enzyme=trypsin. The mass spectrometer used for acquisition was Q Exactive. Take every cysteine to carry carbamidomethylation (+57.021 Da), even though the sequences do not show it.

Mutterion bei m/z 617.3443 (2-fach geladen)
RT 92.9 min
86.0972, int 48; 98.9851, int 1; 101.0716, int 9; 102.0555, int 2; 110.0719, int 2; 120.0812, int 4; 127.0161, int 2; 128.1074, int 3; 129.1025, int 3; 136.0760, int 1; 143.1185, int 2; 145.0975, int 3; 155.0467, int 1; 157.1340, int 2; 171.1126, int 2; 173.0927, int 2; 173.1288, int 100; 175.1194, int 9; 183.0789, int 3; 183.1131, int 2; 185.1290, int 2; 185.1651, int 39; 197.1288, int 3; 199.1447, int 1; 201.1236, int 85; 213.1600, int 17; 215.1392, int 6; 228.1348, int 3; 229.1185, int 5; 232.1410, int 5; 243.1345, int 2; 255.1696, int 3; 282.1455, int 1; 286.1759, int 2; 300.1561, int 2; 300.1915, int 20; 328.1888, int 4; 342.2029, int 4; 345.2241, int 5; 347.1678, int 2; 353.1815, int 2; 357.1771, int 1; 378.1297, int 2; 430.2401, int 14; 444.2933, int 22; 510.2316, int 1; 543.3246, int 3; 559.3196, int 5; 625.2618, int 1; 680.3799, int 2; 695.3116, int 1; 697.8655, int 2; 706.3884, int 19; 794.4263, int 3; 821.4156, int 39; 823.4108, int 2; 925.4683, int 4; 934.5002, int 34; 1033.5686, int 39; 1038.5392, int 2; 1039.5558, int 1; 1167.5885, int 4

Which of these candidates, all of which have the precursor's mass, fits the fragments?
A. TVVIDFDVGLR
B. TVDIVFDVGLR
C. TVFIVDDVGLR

(A)
Number of matched b and y ions: 10 for A, 7 for B and 6 for C.

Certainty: 99%
Marked peaks:
- immonium L/I, 86.0972
- immonium F, 120.0812
- internal GL-CO, 143.1185
- internal GL, 171.1126
- a2, 173.1288
- y1, 175.1194
- b2-H2O, 183.1131
- internal VI-CO, 185.1651
- internal VV, 199.1447
- b2, 201.1236
- internal VI, 213.1600
- internal ID, 229.1185
- b3, 300.1915
- internal VID, 328.1888
- y3, 345.2241
- internal DFD, 378.1297
- y4, 444.2933
- y5, 559.3196
- y6, 706.3884
- y7, 821.4156
- y8, 934.5002
- y9, 1033.5686